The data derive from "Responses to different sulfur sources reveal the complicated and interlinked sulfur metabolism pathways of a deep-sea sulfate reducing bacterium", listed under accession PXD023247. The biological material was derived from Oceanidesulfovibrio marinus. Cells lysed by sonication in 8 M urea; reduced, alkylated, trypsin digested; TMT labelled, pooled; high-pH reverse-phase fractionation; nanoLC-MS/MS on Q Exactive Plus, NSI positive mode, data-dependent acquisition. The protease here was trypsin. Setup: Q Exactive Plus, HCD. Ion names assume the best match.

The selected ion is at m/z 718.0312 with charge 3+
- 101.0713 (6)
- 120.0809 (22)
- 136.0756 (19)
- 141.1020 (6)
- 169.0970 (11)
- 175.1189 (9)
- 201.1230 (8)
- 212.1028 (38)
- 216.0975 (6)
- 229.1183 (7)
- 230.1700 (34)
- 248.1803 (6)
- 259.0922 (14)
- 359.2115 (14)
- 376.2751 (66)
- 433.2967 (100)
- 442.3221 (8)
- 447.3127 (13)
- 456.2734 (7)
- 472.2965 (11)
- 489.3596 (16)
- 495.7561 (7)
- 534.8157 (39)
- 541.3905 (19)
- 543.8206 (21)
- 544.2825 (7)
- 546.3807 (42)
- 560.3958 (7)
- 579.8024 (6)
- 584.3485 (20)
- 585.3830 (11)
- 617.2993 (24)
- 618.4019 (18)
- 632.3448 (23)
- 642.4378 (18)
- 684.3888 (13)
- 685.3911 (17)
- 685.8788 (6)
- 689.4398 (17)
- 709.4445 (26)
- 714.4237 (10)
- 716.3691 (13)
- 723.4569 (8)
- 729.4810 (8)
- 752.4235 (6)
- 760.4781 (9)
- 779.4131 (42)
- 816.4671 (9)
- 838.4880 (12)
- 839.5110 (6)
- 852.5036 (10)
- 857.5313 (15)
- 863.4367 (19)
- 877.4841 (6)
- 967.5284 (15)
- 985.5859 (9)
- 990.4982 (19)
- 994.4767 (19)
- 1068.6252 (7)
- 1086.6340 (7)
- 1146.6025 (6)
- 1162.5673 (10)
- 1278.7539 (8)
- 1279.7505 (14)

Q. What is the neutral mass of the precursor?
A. With 1.00728 as the proton mass, (m/z − 1.00728) × 3 = 2151.072 Da.

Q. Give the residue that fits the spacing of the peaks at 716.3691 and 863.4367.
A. The difference is 147.0676, which corresponds to phenylalanine (F), residue mass 147.0684.

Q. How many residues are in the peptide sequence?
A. A total of 17 residues.

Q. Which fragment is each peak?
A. y_1 +R (175.1189); y_5 (617.2993); y_6 +V (716.3691); y_7 +F (863.4367); y_8 +M (994.4767); y_10 +PA (1162.5673); b_1 +(+229.16)-E (359.2115); b_4 +TTA (632.3448); b_5 +F (779.4131); immonium Q (101.0713); immonium F (120.0809); whole tag (230.1700)

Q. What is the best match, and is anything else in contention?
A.
* (+229.16)-ETTAFPNPAMFVGEQQR, 0.99
Probably co-isolated: (+229.16)-VIVTSQQTVEEYIGK(+229.16)/3 at m/z 718.08, with y_1 (376.2751); y_2 (433.2967); b_2 (442.3221); b_3 (541.3905); y_3 (546.3807); b_4 (642.4378); y_4 (709.4445); y_5 (838.4880); b_6 (857.5313); y_6 (967.5284); b_7 (985.5859); b_8 (1086.6340)